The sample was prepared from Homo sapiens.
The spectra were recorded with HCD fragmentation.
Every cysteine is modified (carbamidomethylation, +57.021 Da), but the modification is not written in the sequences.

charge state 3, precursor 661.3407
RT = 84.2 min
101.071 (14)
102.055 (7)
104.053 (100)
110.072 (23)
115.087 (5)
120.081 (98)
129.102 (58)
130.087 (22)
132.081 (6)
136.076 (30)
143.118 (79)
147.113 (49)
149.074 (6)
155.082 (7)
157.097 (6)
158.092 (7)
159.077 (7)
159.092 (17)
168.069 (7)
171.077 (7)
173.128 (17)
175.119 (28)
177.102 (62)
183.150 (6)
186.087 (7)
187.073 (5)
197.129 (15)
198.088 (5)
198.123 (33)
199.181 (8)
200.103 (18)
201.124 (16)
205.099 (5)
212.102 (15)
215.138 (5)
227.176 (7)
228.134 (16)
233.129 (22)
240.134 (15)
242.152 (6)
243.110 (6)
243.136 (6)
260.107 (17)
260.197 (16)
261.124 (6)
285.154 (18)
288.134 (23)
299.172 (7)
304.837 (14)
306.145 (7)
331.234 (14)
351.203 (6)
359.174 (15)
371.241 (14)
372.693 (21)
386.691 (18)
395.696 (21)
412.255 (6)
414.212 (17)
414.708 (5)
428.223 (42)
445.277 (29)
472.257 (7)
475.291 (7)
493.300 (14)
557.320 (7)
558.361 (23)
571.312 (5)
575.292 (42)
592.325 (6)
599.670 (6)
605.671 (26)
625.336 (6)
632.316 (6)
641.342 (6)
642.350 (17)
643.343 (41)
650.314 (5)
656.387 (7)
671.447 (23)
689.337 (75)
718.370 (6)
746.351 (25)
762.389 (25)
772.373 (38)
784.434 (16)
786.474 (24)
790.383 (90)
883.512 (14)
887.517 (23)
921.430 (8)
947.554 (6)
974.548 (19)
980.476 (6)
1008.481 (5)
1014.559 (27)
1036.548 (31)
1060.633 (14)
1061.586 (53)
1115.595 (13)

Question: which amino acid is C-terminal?
Lysine (K).

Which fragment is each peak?
y1+	147.113
y2+	260.197
y3+	331.234
y4+	445.277
y5+	558.361
y6+	671.447
y7+	786.474
y8+	887.517
y9+	974.548
y10+	1061.586
b3+	428.223
b4+	575.292
b5+	689.337
b6+	790.383
b6++	395.696
b7+	921.430
y1-H2O+	129.102
y1-NH3+	130.087
b6-H2O+	772.373
b6-H2O++	386.691
a6+	762.389
internal-NA-CO	158.092
internal-NA	186.087
internal-LL-CO	199.181
internal-LL	227.176
internal-LN	228.134
internal-LNA	299.172
internal-LLNA	412.255
Imm-M	104.053
Imm-F	120.081

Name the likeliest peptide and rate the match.
[Carbamyl]-RLDFNTMSSTDLLNALK
Estimated probability: 0.99

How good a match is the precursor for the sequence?
A theoretical m/z of 661.3386 puts the error at +3.2 ppm.

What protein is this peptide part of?
UDP-glucuronosyltransferase 2B11 (UGT2B11, O75310), residues 414 to 430.

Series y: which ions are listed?
y1, y2, y3, y4, y5, y6, y7, y8, y9 and y10.

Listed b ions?
b3, b4, b5, b6 and b7.